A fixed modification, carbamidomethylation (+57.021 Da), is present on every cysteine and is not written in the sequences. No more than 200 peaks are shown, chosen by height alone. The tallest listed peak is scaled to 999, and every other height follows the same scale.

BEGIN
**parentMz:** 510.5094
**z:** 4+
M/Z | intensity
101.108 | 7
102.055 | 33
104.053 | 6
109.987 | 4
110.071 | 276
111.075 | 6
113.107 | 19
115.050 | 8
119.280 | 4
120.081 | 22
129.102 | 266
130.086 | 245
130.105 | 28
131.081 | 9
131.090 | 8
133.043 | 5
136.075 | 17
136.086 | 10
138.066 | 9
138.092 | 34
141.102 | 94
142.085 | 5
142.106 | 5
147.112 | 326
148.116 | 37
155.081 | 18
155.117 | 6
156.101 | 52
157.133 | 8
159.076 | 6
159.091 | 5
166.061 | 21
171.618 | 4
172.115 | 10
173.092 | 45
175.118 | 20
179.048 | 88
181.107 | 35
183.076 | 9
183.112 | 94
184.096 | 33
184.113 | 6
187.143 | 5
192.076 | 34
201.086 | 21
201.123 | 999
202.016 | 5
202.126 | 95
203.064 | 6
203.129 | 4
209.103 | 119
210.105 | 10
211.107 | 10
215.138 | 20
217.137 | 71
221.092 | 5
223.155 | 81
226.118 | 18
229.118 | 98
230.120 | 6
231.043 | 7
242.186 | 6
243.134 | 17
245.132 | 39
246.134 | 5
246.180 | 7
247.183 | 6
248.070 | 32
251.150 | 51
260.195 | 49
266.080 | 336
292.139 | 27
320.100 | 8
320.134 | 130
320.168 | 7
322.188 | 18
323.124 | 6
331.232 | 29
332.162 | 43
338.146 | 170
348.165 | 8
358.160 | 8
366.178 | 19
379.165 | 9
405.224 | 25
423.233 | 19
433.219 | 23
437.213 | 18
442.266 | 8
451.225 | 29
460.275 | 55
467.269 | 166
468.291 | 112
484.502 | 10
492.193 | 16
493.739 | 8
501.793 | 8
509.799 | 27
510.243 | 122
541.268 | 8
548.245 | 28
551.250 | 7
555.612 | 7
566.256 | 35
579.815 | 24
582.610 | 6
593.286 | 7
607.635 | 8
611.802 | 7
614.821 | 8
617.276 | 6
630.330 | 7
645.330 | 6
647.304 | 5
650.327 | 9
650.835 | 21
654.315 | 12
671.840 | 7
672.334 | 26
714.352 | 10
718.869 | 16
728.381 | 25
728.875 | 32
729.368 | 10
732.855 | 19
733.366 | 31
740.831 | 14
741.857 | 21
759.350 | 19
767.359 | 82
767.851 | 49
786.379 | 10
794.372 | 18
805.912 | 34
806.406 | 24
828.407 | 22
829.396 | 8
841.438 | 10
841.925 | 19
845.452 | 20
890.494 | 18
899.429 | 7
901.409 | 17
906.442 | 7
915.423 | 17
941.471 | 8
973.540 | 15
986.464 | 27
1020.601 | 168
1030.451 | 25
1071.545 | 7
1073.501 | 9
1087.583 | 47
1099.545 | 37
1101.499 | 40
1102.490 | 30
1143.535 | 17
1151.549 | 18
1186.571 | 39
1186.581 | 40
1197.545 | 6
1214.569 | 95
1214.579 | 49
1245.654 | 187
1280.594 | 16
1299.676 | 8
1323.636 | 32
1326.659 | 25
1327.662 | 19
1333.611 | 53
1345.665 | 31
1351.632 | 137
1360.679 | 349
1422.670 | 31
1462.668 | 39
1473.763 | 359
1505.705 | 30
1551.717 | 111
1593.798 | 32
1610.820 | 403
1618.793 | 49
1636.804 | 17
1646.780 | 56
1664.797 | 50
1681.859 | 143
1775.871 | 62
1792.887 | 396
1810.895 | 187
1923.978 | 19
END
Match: DLEAHIDSANKNRDEAIK (confidence 0.99)
Mods: none; Chemical formula: C84H139N27O32; Theoretical neutral mass: 2038.0079 Da; Mass error: +0.3 ppm; Matched intensity: 61%; Bond coverage: 16 of 17; Source protein: Myosin-9 (MYH9, P35579); Location: 1621-1638; Taxon: Homo sapiens; Neutral mass: 2038.008 Da
Fragment annotation: 101.11 is K immonium | 102.06 is E immonium | 110.07 is H immonium | 111.08 is H immonium 13C | 129.10 is y1-H2O | 130.09 is y1-NH3 | 130.11 is y1-H2O 13C | 131.08 is int. SA-CO | 131.09 is y1-NH3 13C | 147.11 is y1 | 148.12 is y1 13C | 159.08 is int. SA | 173.09 is int. EA-CO | 181.11 is int. AH-CO | 183.08 is int. EA-H2O | 201.09 is int. EA | 201.12 is a2 | 202.13 is a2 13C | 203.06 is int. DS | 203.13 is a2 13C2 | 209.10 is int. AH | 210.11 is int. AH 13C | 211.11 is b2-H2O | 215.14 is int. LE-CO | 223.16 is int. HI-CO | 229.12 is b2 | 230.12 is b2 13C | 242.19 is y2-H2O | 243.13 is int. LE | 251.15 is int. HI | 260.20 is y2 | 320.13 is int. EAH-H2O | 322.19 is int. AHI | 331.23 is y3 | 338.15 is int. EAH | 358.16 is b3 | 366.18 is int. HID | 437.21 is int. AHID | 442.27 is y4-H2O | 451.23 is int. LEAH | 460.28 is y4 | 548.25 is b5-H2O | 566.26 is b5 | 579.82 is y10++ | 614.82 is y11-NH3++ | 671.84 is y12-H2O++ | 672.33 is y12-NH3++ | 728.38 is y13-H2O++ | 728.88 is y13-NH3++ | 732.86 is b13++ | 794.37 is b7 | 805.91 is y14++ | 841.44 is y15++ | 845.45 is y7 | 973.54 is y8 | 1087.58 is y9 | 1245.65 is y11 | 1360.68 is y12 | 1473.76 is y13 | 1593.80 is y14-NH3 | 1610.82 is y14 | 1681.86 is y15 | 1792.89 is y16-H2O | 1810.90 is y16 | 1923.98 is y17

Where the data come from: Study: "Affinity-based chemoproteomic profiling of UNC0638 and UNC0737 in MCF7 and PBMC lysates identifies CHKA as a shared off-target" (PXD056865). The sample comes from Homo sapiens. Sample conditions: strain: peripheral blood mononuclear cells; material: whole cell lysate; extract: affinity pull-down on immobilised UNC0965 (biotinylated UNC0638). Protein cleavage by trypsin. Instrument | Q Exactive. Where isotope peaks gave a fragment's charge, it was converted to its singly charged m/z.